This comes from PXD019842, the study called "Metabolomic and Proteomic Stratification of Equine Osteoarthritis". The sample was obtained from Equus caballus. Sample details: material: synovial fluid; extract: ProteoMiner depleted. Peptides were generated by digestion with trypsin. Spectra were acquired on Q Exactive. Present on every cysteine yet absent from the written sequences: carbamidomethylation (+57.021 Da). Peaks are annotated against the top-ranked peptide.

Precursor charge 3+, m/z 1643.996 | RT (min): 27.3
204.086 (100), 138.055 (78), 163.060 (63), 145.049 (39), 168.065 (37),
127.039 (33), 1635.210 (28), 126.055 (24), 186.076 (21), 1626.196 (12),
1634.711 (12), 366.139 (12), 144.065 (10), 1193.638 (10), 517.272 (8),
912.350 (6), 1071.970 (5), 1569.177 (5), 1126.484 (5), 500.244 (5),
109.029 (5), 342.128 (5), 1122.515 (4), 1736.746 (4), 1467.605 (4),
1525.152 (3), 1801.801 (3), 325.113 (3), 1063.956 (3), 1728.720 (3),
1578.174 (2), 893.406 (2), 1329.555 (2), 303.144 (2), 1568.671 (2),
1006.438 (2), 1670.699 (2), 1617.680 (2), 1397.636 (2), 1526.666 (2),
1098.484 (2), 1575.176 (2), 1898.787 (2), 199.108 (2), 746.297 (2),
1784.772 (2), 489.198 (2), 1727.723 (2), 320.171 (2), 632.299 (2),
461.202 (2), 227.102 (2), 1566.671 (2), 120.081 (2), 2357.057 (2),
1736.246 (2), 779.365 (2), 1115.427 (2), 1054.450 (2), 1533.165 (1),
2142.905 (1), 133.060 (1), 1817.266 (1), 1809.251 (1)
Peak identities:
- 204.086: HexNAc
- 138.055: HexNAc fragment
- 168.065: HexNAc-2H2O
- 1635.210: Y1^2 M+1
- 186.076: HexNAc-H2O
- 1634.711: Y1^2
- 366.139: HexHexNAc
- 144.065: HexNAc fragment
- 517.272: y4
- 1071.970: y17^2
- 500.244: y4-NH3
- 342.128: int(PED)
- 1122.515: y9
- 1736.746: Y2^2 M+1
- 1801.801: y14
- 893.406: y7
- 303.144: b2-NH3
- 1397.636: y11
- 1526.666: y12
- 199.108: int(PE-CO)
- 746.297: int(PEDFQE)
- 1784.772: y14-NH3
- 489.198: int(PEDF)
- 320.171: b2
- 632.299: y5
- 227.102: int(PE)
- 120.081: F immonium
- 2357.057: y19
- 1736.246: Y2^2
- 779.365: y6
- 1533.165: Y0^2
- 2142.905: y17
- 133.060: y1
- 1817.266: Y3^2
Putative peptide: YRCN[Glycan:HexNAc2Hex9]DTIPEDFQEFQTQNFDRLDN
Estimated probability: 90%
Modified residues: an N-glycan of composition HexNAc2Hex9 on N4
Elemental formula: C201H305N39O102S
Share of listed intensity explained: 60%
Protein match: Thrombospondin-4 (THBS4, F7E0P3)
Protein's organism: Equus caballus
Order not shown by the fragments: Y1-R2, C3-D5, T6-I7, P8-D10, F11-Q12, F14-Q15, T16-Q17, R21-D23